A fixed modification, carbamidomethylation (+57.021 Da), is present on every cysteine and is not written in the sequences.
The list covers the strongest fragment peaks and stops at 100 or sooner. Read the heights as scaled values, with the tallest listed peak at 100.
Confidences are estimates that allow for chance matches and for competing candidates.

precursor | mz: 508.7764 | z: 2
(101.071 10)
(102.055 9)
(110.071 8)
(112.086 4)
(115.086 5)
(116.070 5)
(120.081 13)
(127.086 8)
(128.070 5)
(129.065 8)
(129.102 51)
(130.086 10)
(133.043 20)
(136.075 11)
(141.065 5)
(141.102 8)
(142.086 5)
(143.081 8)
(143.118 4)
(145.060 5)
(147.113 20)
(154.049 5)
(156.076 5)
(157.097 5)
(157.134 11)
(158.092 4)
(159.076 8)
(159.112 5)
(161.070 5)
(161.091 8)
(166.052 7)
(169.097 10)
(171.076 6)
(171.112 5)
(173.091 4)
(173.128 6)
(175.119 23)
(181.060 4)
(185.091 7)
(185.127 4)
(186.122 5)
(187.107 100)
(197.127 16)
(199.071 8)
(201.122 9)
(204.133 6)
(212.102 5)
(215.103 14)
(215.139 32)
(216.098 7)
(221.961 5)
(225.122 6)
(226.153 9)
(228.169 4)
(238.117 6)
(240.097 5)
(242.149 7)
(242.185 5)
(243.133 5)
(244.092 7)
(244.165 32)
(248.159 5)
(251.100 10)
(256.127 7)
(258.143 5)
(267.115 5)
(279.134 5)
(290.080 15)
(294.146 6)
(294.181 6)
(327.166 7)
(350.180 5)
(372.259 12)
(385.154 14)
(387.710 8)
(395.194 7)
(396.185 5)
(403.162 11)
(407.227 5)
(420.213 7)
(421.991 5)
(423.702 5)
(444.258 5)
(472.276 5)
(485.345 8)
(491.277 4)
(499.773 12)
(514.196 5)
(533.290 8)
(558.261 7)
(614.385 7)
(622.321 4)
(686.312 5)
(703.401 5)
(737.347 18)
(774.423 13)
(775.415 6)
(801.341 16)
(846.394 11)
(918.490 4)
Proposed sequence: ELCELKPK - 99%
PTMs: only the fixed ones
Chemical formula: C44H77N11O14S
Mass error: +1.0 ppm
Share of listed intensity explained: 31%
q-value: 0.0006
From protein: Cysteine and histidine-rich domain-containing protein 1 (CHORDC1, Q9UHD1)
Location: 84-91
Neutral mass: 1015.538 Da
Order not shown by the fragments: none
Fragment assignments: 129.102 y(1)-H2O, 215.139 a(2), 244.165 y(2), 147.113 y(1), 133.043 imm(C(cam)), 385.154 b(3)-H2O, 774.423 y(6), 499.773 p-H2O 2+, 372.259 y(3), 403.162 b(3), 130.086 y(1)-NH3, 102.055 a(1), 226.153 y(2)-H2O, 387.710 y(6) 2+, 485.345 y(4), 614.385 y(5), 225.122 b(2)-H2O, 514.196 b(4)-H2O, 444.258 y(7) 2+, 243.133 b(2)
Probable co-eluting peptide: DVDGAYM(+15.99)TK, 2+, precursor 508.22. Ions: 215.103 b(2), 248.159 y(2), 395.194 y(3), 558.261 y(4), 686.312 y(6), 801.341 y(7)

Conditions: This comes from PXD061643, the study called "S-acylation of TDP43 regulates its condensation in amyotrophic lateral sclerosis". Species sampled: Homo sapiens. Digested with trypsin. Note that the data were acquired on Q Exactive with HCD fragmentation.